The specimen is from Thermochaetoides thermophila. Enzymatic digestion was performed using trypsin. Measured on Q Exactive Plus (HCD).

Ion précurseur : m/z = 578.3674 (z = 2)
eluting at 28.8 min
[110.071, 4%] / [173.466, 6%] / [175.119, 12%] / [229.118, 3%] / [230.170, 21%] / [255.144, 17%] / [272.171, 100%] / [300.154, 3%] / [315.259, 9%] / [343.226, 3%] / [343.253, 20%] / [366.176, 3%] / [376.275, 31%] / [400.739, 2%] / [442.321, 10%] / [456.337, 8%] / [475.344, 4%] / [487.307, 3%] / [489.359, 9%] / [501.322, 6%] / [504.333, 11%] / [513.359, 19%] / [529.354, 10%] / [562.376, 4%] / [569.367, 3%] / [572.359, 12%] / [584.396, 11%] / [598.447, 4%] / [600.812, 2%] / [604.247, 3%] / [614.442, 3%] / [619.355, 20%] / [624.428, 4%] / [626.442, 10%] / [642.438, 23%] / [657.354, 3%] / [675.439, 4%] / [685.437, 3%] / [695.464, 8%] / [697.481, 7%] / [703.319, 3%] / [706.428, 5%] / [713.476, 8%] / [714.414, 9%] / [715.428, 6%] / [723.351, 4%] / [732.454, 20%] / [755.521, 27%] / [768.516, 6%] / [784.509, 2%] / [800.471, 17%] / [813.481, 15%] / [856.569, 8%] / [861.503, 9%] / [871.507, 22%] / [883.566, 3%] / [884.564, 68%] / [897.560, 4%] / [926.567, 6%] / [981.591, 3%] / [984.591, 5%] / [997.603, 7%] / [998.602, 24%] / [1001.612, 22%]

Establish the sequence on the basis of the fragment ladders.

With m/z 578.3674 and charge 2+, the precursor has a neutral mass of 1154.720 Da.

In the y series, reading runs from the C-terminus and begins at water plus a proton (19.018):
y1 175.119: +156.101 = R
y2 272.171: +97.052 = P
y 714.414: +442.243 = an unassigned stretch
y 813.481: +99.067 = V
Whole peptide (MH+) minus the last y ion: 342.25 = L/I with the terminal +229.16

b ions: N-terminus first, starting mass one proton (1.007):
b1 343.253: +342.246 = L/I with the terminal +229.16
b2 442.321: +99.068 = V
b3 529.354: +87.033 = S
b4 642.438: +113.084 = L/I
b5 755.521: +113.083 = L/I
b6 884.564: +129.043 = E
Gap from the last b ion to MH+ - H2O: 253.15 = a gap that fits P + R (order open)

Peptide: [TMT6plex]-LVSLLEPR | calculated mass: 1154.723 Da. The ladders do not distinguish L from I.

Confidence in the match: 0.99
Peak assignments:
272.171  y2
884.564  b6
755.521  b5
642.438  b4
230.170  intact tag
343.253  b1
255.144  y2-NH3
813.481  y7
175.119  y1
529.354  b3
442.321  b2
315.259  a1
714.414  y6
856.569  a6
624.428  b4-H2O
614.442  a4
569.367  p-H2O²⁺
Probably mixed in: [TMT6plex]-LLQLAEESGSVK[TMT6plex] [z=3] - y1 376.275, b2 456.337, y2 475.344, y3 562.376, b3 584.396, b4 697.481, y5 706.428, b5 768.516, b6 897.560